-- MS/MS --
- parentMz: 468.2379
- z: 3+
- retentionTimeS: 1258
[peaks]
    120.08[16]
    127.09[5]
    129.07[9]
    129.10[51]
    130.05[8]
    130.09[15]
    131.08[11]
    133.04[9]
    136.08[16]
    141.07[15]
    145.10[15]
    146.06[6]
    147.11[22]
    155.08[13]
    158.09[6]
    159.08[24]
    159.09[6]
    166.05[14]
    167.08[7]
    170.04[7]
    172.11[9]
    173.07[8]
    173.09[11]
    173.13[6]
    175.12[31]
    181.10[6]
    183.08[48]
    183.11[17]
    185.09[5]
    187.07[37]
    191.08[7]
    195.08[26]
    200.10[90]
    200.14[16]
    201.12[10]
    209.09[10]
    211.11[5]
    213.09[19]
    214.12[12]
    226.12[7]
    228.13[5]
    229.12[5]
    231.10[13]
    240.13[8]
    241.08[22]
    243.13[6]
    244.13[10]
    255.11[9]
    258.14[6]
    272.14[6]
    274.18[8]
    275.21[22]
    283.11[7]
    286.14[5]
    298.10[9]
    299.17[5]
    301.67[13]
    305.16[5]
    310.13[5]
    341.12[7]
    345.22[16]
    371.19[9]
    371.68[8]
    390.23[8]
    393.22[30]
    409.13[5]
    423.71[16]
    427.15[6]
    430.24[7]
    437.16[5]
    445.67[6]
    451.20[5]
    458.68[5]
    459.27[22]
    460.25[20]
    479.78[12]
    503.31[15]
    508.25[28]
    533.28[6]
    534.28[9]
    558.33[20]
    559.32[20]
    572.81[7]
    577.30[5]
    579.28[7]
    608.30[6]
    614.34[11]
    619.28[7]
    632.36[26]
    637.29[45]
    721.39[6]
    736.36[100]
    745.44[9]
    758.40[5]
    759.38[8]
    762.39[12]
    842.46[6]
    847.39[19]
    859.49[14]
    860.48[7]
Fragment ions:
- y1-H2O, 129.10
- y5, 632.36
- b2-H2O, 241.08
- y2, 275.21
- y1, 147.11
- y4, 503.31
- y1-NH3, 130.09
- y7, 859.49
- a2, 231.10
- y8++, 479.78
- y5-H2O, 614.34
- b3-H2O, 298.10
- y6, 745.44
- y3, 390.23
- y7++, 430.24
- y10++, 572.81
- b4-H2O, 427.15
- y7-NH3, 842.46
Top hit: EEGEVNIELDKK 0.90
Mods: none; Chemical formula: C59H99N15O24; Error: -4.9 ppm; Bond coverage: 9 of 11; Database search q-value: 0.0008

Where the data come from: Protease: trypsin. Measured on Q Exactive HF (HCD).